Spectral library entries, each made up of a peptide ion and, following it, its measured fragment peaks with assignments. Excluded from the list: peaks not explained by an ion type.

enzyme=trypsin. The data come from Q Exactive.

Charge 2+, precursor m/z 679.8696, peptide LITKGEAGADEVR
* 158.093(18) <y1-NH3>
* 175.119(144) <y1>
* 187.144(11) <int IT-CO>
* 199.181(365) <a2>
* 212.140(76) <int TK-H2O>
* 215.139(37) <int IT>
* 227.176(142) <b2>
* 230.151(270) <int TK>
* 257.161(11) <y2-NH3>
* 274.188(185) <y2>
* 315.130(13) <int GEAG>
* 315.165(11) <int KGE>
* 328.225(18) <b3>
* 403.233(163) <y3>
* 646.316(146) <y6>
* 717.356(254) <y7>
* 846.398(119) <y8>
* 885.405(19) <y9-H2O>
* 886.393(23) <y9-NH3>
* 903.419(999) <y9>
* 1031.507(259) <y10>
* 1132.564(561) <y11>
* 1358.730(33) <precursor>
Certainty: 0.99

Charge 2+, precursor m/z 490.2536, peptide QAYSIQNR
* 101.071(148) <a1>
* 112.087(53) <Imm-R-NH3>
* 136.076(999) <Imm-Y>
* 158.093(103) <y1-NH3>
* 172.108(233) <a2>
* 173.129(93) <int SI-CO>
* 175.120(335) <y1>
* 182.093(332) <b2-H2O>
* 183.077(93) <b2-NH3>
* 200.104(61) <b2>
* 201.124(23) <int SI>
* 223.108(83) <int YS-CO>
* 233.093(41) <int YS-H2O>
* 242.151(24) <int IQ>
* 251.105(34) <int YS>
* 272.137(110) <y2-NH3>
* 289.162(73) <y2>
* 346.140(26) <b3-NH3>
* 400.195(91) <y3-NH3>
* 417.221(284) <y3>
* 432.187(22) <b4-H2O>
* 481.246(88) <precursor-H2O(2+)>
* 530.307(254) <y4>
* 600.307(30) <y5-NH3>
* 617.338(652) <y5>
* 762.388(36) <y6-H2O>
* 763.377(35) <y6-NH3>
* 780.400(598) <y6>
* 851.434(135) <y7>
Certainty: 0.99

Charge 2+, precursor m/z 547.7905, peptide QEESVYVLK
* 101.071(54) <a1>
* 101.108(11) <Imm-K>
* 102.056(102) <Imm-E>
* 129.102(222) <y1-H2O>
* 130.087(144) <y1-NH3>
* 136.076(999) <Imm-Y>
* 147.113(233) <y1>
* 230.114(29) <a2>
* 240.098(16) <b2-H2O>
* 241.082(67) <b2-NH3>
* 242.187(21) <y2-H2O>
* 260.198(215) <y2>
* 350.172(28) <int SVY>
* 359.266(55) <y3>
* 369.140(14) <b3-H2O>
* 456.172(143) <b4-H2O>
* 522.329(84) <y4>
* 555.237(48) <b5-H2O>
* 718.307(111) <b6-H2O>
Certainty: 0.99